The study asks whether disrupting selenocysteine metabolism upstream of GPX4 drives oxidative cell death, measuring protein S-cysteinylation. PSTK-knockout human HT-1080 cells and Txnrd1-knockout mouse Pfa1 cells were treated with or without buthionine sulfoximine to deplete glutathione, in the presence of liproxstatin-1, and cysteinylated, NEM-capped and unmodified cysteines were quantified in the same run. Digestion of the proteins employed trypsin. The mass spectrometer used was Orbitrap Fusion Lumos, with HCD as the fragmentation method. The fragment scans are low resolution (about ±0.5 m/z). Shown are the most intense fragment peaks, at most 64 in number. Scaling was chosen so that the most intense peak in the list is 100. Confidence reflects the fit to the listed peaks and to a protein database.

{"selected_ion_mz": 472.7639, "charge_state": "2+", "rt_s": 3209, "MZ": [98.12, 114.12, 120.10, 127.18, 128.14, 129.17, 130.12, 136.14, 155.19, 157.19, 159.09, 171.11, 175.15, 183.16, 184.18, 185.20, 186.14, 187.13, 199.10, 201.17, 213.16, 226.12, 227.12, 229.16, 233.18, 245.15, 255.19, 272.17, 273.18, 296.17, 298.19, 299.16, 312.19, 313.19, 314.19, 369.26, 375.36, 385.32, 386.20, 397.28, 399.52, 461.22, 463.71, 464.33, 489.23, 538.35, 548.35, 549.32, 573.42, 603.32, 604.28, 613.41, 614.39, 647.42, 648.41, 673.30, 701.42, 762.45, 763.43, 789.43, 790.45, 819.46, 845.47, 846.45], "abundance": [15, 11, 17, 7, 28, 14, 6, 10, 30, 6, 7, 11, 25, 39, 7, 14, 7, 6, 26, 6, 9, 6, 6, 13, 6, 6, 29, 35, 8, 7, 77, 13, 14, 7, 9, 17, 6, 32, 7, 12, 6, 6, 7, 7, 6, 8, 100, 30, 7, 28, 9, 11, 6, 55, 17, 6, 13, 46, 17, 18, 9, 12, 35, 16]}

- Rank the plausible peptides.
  {"(+42.01)-AAIVYHTK": "85%"}

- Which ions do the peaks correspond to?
  114.12 = b1 | 136.14 = Imm-Y | 157.19 = a2 | 185.20 = b2 | 298.19 = b3 | 369.26 = a4 | 385.32 = y3 | 386.20 = y3 isotope | 397.28 = b4 | 548.35 = y4 | 549.32 = y4 isotope | 647.42 = y5 | 648.41 = y5 isotope

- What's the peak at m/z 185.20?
  The ion b2 accounts for m/z 185.20: the first 2 residues (AA), charge 1+.